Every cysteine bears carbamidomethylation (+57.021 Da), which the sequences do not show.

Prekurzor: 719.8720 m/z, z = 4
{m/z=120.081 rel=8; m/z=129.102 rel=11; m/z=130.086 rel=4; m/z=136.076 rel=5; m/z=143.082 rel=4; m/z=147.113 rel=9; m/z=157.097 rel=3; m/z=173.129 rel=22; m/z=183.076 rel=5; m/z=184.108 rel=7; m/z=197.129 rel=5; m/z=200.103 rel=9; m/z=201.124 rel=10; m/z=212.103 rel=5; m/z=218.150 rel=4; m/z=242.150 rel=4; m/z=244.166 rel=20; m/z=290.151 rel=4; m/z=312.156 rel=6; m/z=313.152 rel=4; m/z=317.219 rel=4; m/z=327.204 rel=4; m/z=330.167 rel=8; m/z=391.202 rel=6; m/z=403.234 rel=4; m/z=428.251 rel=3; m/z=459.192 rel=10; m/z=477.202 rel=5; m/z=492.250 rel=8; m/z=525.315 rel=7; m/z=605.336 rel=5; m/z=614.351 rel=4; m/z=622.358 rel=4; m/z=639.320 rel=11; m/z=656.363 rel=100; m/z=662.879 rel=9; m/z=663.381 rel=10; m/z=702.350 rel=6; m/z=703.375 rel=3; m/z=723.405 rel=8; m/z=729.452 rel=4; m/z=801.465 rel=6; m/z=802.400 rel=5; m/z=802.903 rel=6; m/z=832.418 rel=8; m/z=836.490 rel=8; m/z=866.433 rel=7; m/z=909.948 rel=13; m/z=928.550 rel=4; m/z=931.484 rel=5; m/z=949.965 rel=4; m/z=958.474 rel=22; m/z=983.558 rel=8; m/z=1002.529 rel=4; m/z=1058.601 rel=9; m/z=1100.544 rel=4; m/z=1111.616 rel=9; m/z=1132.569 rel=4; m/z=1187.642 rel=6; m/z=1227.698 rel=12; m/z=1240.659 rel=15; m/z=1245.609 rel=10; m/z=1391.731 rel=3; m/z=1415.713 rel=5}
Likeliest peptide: none found
Measured neutral mass: 2875.459 Da

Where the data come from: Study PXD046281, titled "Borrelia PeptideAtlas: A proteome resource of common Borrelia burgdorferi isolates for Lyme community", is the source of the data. Species sampled: Borreliella burgdorferi. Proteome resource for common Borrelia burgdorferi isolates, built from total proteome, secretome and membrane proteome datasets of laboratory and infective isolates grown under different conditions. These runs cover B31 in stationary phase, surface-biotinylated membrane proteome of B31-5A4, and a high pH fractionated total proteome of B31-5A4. Sample conditions: run type: fraction series; strain: B31-5A4; extract: total proteome, high pH reversed-phase fractionation; fraction: fraction 10.